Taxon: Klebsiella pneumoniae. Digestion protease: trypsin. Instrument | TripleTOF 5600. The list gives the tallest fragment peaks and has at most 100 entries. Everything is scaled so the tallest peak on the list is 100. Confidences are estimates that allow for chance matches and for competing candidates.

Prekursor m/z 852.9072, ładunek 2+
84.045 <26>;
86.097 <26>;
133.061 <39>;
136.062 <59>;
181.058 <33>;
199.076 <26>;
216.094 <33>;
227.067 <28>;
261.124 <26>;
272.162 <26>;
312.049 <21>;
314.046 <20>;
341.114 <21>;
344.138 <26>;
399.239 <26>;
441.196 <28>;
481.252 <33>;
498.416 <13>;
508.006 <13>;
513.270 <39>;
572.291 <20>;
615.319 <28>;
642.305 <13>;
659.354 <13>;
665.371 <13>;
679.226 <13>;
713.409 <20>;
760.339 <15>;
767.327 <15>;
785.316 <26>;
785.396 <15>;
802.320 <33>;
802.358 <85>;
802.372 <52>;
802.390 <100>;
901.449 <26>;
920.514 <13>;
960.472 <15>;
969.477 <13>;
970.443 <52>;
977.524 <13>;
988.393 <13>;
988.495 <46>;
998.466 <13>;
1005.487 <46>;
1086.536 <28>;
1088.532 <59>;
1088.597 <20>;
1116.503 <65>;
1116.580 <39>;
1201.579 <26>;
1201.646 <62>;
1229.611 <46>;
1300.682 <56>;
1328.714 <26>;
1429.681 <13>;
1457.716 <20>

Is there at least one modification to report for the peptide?
No.

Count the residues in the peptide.
15 amino acid residues.

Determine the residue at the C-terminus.
Asparagine (N).

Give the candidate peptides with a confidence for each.
REINSSDVSQLVEDN, confident

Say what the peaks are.
y1 133.061, b3 399.239, b4 513.270, b7 802.372, b8 901.449, b11 1229.611, b11^2+ 615.319, b13 1457.716, b9-H2O 970.443, imm. E-H2O 84.045, imm. L/I 86.097

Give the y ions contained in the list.
y1.

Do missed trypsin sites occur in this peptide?
1: after R1.